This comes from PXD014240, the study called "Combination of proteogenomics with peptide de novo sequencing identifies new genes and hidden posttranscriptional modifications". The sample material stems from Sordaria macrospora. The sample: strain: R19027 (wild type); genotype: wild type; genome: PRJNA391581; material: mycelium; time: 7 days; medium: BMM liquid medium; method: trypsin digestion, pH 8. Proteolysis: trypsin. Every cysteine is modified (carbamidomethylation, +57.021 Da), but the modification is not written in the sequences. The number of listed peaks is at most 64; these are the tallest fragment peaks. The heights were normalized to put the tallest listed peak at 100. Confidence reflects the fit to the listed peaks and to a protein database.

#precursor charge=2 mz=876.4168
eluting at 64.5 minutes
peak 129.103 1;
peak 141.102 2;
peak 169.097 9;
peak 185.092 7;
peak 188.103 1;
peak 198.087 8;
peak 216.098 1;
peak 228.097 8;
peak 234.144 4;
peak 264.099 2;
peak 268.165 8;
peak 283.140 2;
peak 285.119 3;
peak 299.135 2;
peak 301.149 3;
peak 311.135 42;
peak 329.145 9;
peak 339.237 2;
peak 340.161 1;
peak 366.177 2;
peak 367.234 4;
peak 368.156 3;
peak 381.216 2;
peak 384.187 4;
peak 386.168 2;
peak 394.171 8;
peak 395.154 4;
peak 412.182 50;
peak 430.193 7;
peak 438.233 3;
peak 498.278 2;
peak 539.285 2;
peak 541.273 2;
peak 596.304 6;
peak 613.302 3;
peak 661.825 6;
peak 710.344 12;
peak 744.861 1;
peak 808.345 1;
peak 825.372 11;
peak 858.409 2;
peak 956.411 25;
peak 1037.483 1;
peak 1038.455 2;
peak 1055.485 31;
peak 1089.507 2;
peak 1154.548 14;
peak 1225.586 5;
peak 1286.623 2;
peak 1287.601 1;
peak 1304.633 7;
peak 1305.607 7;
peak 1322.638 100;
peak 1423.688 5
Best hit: [Acetyl]-ANTTPAVVMDNGTGFSK
Assignment confidence: almost certain, 99%
Chemical formula: C74H118N20O27S
Precursor mass error: -0.3 ppm
Explained intensity: 88%
Backbone bonds with an ion: 14 of 16
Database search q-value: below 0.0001
From protein: Actin-related protein 3 (SMACR_02441, A0A8S8ZND9)
Residues: 2-18
Taxon: Sordaria macrospora
Order not fixed by the main ion series: A1-N2, S16-K17
Peak identities:
y2	234.144
y3	381.216
y4	438.233
y5	539.285
y6	596.304
y7	710.344
y8	825.372
y9	956.411
y10	1055.485
y11	1154.548
y12	1225.586
y12++	613.302
y13	1322.638
y13++	661.825
y14	1423.688
b2	228.097
b3	329.145
b4	430.193
y1-H2O	129.103
y8-NH3	808.345
y10-NH3	1038.455
y13-H2O	1304.633
y13-NH3	1305.607
b3-H2O	311.135
b4-H2O	412.182
a3	301.149
internal PA-CO	141.102
internal PA	169.097
internal NT-CO	188.103
internal NT-H2O	198.087
internal NT	216.098
internal PAV	268.165
internal PAVV	367.234
internal PAVVM	498.278